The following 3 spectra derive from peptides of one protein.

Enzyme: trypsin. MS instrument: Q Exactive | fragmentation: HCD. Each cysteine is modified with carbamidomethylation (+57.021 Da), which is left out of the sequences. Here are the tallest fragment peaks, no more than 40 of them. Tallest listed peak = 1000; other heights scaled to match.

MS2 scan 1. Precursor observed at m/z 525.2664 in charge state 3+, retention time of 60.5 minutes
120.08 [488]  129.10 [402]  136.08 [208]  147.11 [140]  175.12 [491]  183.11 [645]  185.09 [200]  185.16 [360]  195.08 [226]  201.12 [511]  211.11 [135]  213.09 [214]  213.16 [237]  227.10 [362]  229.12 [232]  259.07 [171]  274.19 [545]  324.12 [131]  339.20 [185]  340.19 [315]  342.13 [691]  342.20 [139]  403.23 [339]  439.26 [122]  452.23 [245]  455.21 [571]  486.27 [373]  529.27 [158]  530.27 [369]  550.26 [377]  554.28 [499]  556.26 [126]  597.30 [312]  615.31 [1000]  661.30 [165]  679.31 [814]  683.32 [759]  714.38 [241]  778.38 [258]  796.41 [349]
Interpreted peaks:
ion	m/z
y1+	175.12
y2+	274.19
y3+	403.23
y4+	550.26
y5+	679.31
y6+	778.38
b2+	213.09
b3+	342.13
b4+	455.21
b5+	554.28
b6+	683.32
b7+	796.41
y4-CH4SO+	486.27
y5-CH4SO+	615.31
y5-H2O+	661.30
y6-CH4SO+	714.38
b2-H2O+	195.08
b3-H2O+	324.12
a2+	185.09
int. LV-CO	185.16
int. VE-CO	201.12
int. VE-H2O	211.11
int. LV	213.16
int. PE	227.10
int. VE	229.12
int. PEL	340.19
int. ELV	342.20
int. PELV	439.26
Interpretation: DPELVELVEM[Oxidation]EVR, 0.99

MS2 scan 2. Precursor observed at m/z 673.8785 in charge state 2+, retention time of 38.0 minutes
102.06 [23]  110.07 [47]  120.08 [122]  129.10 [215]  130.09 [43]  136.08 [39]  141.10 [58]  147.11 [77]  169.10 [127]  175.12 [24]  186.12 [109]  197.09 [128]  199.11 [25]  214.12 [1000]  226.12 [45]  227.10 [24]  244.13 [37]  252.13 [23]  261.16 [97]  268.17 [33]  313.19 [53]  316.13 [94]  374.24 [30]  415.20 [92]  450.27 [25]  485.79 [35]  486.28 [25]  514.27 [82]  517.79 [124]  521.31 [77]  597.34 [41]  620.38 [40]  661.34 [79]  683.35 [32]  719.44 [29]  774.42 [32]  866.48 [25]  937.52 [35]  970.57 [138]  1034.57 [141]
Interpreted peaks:
ion	m/z
y1+	147.11
y2+	261.16
y3+	374.24
y4+	521.31
y5+	620.38
y6+	719.44
y7+	866.48
y8+	937.52
y9+	1034.57
y9++	517.79
b2+	214.12
b3+	313.19
y1-H2O+	129.10
y1-NH3+	130.09
y2-NH3+	244.13
y9-CH4SO+	970.57
y9-CH4SO++	485.79
b2-NH3+	197.09
a2+	186.12
int. PA-CO	141.10
int. PA	169.10
int. VPA	268.17
int. PAM[Oxidation]	316.13
int. VPAM[Oxidation]	415.20
int. PAM[Oxidation]VV	514.27
int. PAM[Oxidation]VVF	661.34
imm F	120.08
Interpretation: VNVPAM[Oxidation]VVFINK, 0.99

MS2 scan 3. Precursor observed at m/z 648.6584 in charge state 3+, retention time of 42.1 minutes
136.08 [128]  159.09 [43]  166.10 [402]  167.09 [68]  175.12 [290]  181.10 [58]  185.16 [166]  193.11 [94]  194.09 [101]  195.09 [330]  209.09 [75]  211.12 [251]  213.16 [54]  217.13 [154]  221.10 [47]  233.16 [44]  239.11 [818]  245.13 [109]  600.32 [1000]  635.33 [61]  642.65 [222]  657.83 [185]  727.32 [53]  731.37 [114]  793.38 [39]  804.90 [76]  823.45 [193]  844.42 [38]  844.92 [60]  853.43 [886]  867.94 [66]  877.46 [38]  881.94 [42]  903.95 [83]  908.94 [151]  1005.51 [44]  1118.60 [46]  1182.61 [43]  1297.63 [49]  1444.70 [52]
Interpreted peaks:
ion	m/z
y1+	175.12
y6+	823.45
y9++	600.32
y10++	657.83
y11++	731.37
y12++	804.90
y13++	853.43
y14++	903.95
b2+	239.11
y9-NH3+	1182.61
y10-NH3+	1297.63
y11-NH3+	1444.70
y13-NH3++	844.92
b2-H2O+	221.10
b6-H2O+	727.32
a2+	211.12
parent-H2O+++	642.65
int. PF-CO	217.13
int. PF	245.13
imm Y	136.08
Interpretation: HTPFFN[Deamidated]GYRPQFYIR, 0.99

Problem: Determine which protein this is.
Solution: Elongation factor Tu (tuf, B5Y989, Coprothermobacter proteolyticus).

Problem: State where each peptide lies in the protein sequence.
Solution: VNVPAMVVFINK (126-137), DPELVELVEMEVR (143-155), HTPFFNGYRPQFYIR (331-345).

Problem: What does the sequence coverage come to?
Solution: 40 of 405 residues covered (10%).